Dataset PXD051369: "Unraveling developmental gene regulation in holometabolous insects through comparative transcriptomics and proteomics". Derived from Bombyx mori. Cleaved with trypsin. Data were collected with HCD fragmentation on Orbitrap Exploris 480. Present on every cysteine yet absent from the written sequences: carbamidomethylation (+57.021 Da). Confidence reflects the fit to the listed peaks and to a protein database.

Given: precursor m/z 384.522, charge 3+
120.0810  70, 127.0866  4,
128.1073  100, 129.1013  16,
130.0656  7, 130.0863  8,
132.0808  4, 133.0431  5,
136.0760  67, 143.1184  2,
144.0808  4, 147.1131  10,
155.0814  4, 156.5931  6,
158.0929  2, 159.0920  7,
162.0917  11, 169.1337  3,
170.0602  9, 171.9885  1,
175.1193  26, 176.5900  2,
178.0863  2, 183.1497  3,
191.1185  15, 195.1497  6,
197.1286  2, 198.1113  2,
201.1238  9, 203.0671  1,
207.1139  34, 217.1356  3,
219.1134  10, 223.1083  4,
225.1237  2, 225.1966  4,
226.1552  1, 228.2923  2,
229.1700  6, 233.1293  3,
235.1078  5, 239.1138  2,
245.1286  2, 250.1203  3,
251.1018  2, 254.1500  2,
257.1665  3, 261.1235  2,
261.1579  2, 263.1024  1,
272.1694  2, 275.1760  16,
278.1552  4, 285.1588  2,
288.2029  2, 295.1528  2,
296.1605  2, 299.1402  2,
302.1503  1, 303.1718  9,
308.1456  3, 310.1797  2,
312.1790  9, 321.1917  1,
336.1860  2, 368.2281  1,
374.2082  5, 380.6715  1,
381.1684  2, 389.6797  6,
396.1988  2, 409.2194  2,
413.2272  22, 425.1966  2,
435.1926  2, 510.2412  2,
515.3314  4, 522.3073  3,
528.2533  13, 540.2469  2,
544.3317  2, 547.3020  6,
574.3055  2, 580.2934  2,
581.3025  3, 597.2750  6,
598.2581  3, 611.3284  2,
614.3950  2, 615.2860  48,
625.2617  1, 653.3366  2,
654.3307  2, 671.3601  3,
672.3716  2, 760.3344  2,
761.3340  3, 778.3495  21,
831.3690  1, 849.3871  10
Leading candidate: (ac)-LFAYSDTHR (prob. 85%); or another sequence or form (prob. 15%)
Intensity explained: 71%; Backbone bonds with an ion: 7 of 8; Measured neutral mass: 1150.544 Da; Order not shown by the fragments: L1-F2
Fragment annotation: [(120.0810, "immonium F"), (128.1073, "a1"), (136.0760, "immonium Y"), (156.5931, "y2(2+)"), (158.0929, "y1-17"), (175.1193, "y1"), (191.1185, "internal-FA-28"), (198.1113, "y3-18(2+)"), (203.0671, "internal-SD"), (207.1139, "y3(2+)"), (219.1134, "internal-FA"), (223.1083, "internal-YS-28"), (235.1078, "internal-AY"), (239.1138, "internal-TH"), (251.1018, "internal-YS"), (275.1760, "a2"), (285.1588, "b2-18"), (295.1528, "y2-17"), (299.1402, "y5-18(2+)"), (303.1718, "b2"), (308.1456, "y5(2+)"), (312.1790, "y2"), (374.2082, "b3"), (380.6715, "y6-18(2+)"), (381.1684, "y6-17(2+)"), (389.6797, "y6(2+)"), (396.1988, "y3-17"), (413.2272, "y3"), (425.1966, "y7(2+)"), (510.2412, "y4-18"), (528.2533, "y4"), (597.2750, "y5-18"), (598.2581, "y5-17"), (615.2860, "y5"), (760.3344, "y6-18"), (778.3495, "y6"), (831.3690, "y7-18"), (849.3871, "y7")]